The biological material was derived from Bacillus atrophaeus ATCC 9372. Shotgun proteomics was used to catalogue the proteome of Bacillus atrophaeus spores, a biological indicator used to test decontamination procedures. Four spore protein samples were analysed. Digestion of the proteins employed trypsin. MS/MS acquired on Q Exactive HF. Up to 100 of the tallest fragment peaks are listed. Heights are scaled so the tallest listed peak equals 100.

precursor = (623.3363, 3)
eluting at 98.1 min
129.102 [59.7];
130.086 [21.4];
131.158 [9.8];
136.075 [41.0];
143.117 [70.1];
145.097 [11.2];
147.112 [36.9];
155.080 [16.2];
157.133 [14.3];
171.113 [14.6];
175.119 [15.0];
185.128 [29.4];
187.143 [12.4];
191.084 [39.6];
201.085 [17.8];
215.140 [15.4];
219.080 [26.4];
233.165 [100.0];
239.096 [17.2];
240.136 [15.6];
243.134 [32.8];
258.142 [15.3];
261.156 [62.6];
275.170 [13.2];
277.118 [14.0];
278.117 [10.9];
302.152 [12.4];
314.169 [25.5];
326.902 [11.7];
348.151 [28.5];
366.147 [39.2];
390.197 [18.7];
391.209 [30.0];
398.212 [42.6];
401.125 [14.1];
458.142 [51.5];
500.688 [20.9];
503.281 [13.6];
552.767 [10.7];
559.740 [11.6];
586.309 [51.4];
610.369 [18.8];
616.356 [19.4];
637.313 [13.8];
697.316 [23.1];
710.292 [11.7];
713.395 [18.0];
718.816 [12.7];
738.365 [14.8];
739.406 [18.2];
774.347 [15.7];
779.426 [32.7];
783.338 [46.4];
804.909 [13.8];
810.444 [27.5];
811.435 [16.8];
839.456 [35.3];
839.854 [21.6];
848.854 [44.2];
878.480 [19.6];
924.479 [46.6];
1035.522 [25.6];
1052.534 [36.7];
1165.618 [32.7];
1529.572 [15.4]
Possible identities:
  LFEALEIQNAELVHNK: 99%
Molecular formula: C84H134N22O26 | Calculated monoisotopic mass: 1866.9840 Da | Matched intensity: 35% | Cleavages seen: 10 of 15 | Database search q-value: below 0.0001
Matched peaks: y1-18 = 129.10, y1-17 = 130.09, y1 = 147.11, a2 = 233.17, b2 = 261.16, int(EAL) = 314.17, int(FEA) = 348.15, b3 = 390.20, y3 = 398.21, y5 = 610.37, y6 = 739.41, y7 = 810.44, y8 = 924.48, y9-17 = 1035.52, y9 = 1052.53, y10 = 1165.62